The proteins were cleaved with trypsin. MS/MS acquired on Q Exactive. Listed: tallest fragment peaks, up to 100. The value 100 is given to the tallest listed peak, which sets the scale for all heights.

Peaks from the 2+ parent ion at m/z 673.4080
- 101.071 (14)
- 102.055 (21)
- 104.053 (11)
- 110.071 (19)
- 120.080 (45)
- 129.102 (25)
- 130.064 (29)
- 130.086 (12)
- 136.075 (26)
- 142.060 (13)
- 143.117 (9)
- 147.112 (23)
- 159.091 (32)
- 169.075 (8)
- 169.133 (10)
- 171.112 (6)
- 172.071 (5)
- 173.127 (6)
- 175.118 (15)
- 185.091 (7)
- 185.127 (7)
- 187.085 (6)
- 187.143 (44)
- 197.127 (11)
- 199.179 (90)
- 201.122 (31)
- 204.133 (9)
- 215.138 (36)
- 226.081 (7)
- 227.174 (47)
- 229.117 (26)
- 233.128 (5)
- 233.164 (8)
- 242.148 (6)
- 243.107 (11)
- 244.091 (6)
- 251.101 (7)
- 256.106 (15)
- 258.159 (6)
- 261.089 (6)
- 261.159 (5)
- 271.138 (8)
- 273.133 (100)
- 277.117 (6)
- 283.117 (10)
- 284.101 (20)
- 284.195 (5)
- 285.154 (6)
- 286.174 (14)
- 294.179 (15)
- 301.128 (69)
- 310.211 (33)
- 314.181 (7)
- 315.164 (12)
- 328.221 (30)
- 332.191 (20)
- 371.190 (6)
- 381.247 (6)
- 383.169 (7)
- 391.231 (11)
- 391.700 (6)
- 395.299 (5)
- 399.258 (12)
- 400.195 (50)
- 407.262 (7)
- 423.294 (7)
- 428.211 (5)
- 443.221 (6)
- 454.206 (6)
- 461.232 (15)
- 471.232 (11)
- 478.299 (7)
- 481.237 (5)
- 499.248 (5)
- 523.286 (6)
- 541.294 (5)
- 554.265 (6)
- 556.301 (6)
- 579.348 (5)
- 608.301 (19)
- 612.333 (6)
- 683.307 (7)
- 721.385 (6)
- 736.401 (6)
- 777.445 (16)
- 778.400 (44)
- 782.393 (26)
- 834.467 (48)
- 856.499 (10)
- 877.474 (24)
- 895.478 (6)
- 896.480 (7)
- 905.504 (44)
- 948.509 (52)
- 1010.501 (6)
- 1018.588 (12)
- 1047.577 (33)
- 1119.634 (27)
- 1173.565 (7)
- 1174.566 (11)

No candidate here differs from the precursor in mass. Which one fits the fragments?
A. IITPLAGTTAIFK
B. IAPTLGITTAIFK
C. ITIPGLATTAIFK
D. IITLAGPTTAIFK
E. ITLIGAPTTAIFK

Candidate D. The b and y ions that match come to 9 for A, 6 for B, 8 for C, 12 for D and 10 for E.

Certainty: confident, 99%
Fragment ions: [(147.112, "y1"), (294.179, "y2"), (407.262, "y3"), (478.299, "y4"), (579.348, "y5"), (777.445, "y7"), (834.467, "y8"), (905.504, "y9"), (1018.588, "y10"), (1119.634, "y11"), (227.174, "b2"), (328.221, "b3"), (129.102, "y1-H2O"), (130.086, "y1-NH3"), (332.191, "y6-NH3^2+"), (310.211, "b3-H2O"), (423.294, "b4-H2O"), (199.179, "a2"), (242.148, "LAG internal"), (286.174, "TLA internal"), (371.190, "PTTA internal"), (399.258, "ITLA internal"), (120.080, "immonium F")]